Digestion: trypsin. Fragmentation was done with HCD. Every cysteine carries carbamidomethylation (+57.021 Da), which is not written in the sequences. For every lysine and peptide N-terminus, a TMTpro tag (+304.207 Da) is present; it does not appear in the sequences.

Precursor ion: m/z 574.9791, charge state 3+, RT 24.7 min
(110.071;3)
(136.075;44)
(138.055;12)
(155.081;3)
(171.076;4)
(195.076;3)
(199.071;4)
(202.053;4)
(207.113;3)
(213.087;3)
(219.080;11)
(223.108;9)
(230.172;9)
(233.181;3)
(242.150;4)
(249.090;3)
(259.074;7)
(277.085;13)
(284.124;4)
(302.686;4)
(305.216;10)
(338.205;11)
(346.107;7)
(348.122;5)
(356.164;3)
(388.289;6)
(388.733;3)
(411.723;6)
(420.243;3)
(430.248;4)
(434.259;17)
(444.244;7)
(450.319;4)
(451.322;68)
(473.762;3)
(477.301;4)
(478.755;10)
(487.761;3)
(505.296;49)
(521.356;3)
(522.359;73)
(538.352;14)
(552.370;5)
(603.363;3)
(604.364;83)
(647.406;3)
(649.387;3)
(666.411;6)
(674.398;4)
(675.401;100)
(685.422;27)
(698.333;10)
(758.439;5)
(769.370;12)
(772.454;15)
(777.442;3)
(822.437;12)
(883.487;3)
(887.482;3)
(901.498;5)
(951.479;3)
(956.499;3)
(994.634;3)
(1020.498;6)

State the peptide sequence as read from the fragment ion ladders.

The precursor, m/z 574.9791 with charge state 3+, has neutral mass 1721.915 Da.

y series (read from the C-terminus; start 19.018, water plus a proton):
y1 451.322: +432.304 = K(+304.21)
y2 522.359: +71.037 = A
y3 685.422: +163.063 = Y
y4 772.454: +87.032 = S
y5 901.498: +129.044 = E
Whole peptide (MH+) minus the last y ion: 821.42 = an unread stretch

b-ion series, N-terminus onward, starting at 1.007 (a proton):
b1 434.259: +433.252 = E with the terminal +304.21
b2 505.296: +71.037 = A
b3 604.364: +99.068 = V
b4 675.401: +71.037 = A
b5 822.437: +147.036 = M(+15.99)
b6 951.479: +129.042 = E

We match the spectrum to EAVAM[Oxidation]ESYAK, calculated mass 1721.916 Da.

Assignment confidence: 99%
Assignments: 136.075 is immonium Y; 219.080 is internal AM[Oxidation]; 242.150 is internal AVA; 249.090 is internal M[Oxidation]E-CO; 259.074 is internal M[Oxidation]E-H2O; 277.085 is internal M[Oxidation]E; 305.216 is tag ion; 348.122 is internal AM[Oxidation]E; 434.259 is b1; 451.322 is y1; 477.301 is a2; 505.296 is b2; 522.359 is y2; 604.364 is b3; 647.406 is a4; 675.401 is b4; 685.422 is y3; 758.439 is b5-CH4SO; 772.454 is y4; 822.437 is b5; 883.487 is y5-H2O; 887.482 is b6-CH4SO; 901.498 is y5; 951.479 is b6; 1020.498 is b7-H2O